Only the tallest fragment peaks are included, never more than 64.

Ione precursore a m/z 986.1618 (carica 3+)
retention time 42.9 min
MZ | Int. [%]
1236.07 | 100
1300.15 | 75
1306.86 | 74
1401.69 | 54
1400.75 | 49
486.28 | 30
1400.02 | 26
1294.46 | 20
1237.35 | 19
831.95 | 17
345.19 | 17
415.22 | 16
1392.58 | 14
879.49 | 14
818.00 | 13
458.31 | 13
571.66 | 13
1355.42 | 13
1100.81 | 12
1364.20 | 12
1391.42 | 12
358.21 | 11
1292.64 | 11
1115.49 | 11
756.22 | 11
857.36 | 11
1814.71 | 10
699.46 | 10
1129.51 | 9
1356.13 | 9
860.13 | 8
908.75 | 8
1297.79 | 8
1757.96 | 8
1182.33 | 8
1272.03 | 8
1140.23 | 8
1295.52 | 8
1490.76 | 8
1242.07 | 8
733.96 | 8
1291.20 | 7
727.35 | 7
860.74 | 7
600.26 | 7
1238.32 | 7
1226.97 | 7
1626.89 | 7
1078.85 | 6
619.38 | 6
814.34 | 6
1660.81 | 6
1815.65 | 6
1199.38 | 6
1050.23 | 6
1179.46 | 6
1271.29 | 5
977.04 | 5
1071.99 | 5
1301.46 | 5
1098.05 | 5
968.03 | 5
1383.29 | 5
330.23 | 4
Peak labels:
y3+ +P(+15.99)GR 345.19
y8+ 756.22
y9+ +T 857.36
y13++ 619.38
y16+ +PVG 1490.76
y18+ +P(+15.99)G 1660.81
y19+ +P 1757.96
y19++ 879.49
y23++ 1071.99
y24++ +S 1115.49
y26++ +GA 1179.46
y27++ +P(+15.99) 1236.07
y29++ +GA 1300.15
b1+ +(+229.16)-Q 358.21
b2+ +G 415.22
b3+ +A 486.28
b6+ +P(+15.99)GA 727.35
b7+ +S 814.34
b10++ +GDR 571.66
b11++ +G 600.26
b14++ +PP(+15.99)G 733.96
b16++ +PV 831.95
b18++ +GP 908.75
b22++ 1100.81
b23++ +G 1129.51
b26++ +PAG 1242.07
b27++ +E 1306.86
b29++ +P(+15.99)G 1391.42
y21-H2O++ 977.04
y27-H2O++ 1226.97
y29-H2O++ 1291.20
b13-NH3+ 1392.58
b27-H2O++ 1297.79
a1+ 330.23
a3+ 458.31
y7+ or a6+ 699.46
Potential peptides: {"(+229.16)-QGAP(+15.99)GASGDRGPP(+15.99)GPVGPP(+15.99)GLTGPAGEP(+15.99)GR": "65%"}
Measured neutral mass: 2955.464 Da

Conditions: Taxon: Homo sapiens. Recorded for this sample: run type: fraction series; material: hiPSC-derived pancreatic endocrine cells and adult pancreatic islets (mixed in TMT pool); extract: basic pH reversed-phase peptide fraction. Proteolysis was carried out with trypsin. Fragmentation was carried out by CID, with Orbitrap Fusion as the instrument. The fragment scans are low resolution (about ±0.5 m/z).